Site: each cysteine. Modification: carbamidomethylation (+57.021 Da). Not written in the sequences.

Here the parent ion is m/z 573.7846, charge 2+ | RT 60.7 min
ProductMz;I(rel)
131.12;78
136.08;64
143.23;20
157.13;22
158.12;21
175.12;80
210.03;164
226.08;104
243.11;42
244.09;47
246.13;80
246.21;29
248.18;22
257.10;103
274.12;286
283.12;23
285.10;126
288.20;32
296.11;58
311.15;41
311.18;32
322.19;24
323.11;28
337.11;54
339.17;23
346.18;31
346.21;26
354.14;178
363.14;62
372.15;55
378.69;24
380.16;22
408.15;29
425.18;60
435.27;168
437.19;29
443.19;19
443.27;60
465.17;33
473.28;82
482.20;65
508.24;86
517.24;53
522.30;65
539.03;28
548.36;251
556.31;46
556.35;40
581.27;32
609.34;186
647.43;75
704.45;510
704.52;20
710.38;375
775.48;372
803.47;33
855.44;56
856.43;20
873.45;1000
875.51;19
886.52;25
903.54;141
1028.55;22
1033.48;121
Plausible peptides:
1) LCYTSSIFR (99%)
Molecular formula: C51H79N13O15S
Calculated mass: 1145.5539 Da
Precursor mass error: +0.6 ppm
Explained intensity: 44%
Protein match: ATP phosphoribosyltransferase regulatory subunit (hisZ, Q3ZXL5)
Organism: Dehalococcoides mccartyi
Observed mass: 1145.555 Da
Peak labels:
| m/z | ion |
|---|---|
| 136.08 | imm Y |
| 175.12 | y1 |
| 246.13 | a2 |
| 274.12 | b2 |
| 322.19 | y2 |
| 435.27 | y3 |
| 437.19 | b3 |
| 508.24 | y8-H2O++ |
| 517.24 | y8++ |
| 522.30 | y4 |
| 609.34 | y5 |
| 710.38 | y6 |
| 855.44 | y7-H2O |
| 856.43 | y7-NH3 |
| 873.45 | y7 |
| 1033.48 | y8 |
Another precursor seems to contribute: ENQAGVLFIR (2+), giving b2 244.09, y2 288.20, b3 372.15, b4 443.19, y4 548.36, y5 647.43, y6 704.45, y7 775.48, y8 903.54

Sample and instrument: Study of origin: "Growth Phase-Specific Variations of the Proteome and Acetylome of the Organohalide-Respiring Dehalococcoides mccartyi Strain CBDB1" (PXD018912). Sample: Dehalococcoides mccartyi CBDB1. The sample: strain: CBDB1; material: cells; medium: carbonate-buffered synthetic medium with acetate, hydrogen and 1,2,3-trichlorobenzene. The proteins had been digested by trypsin.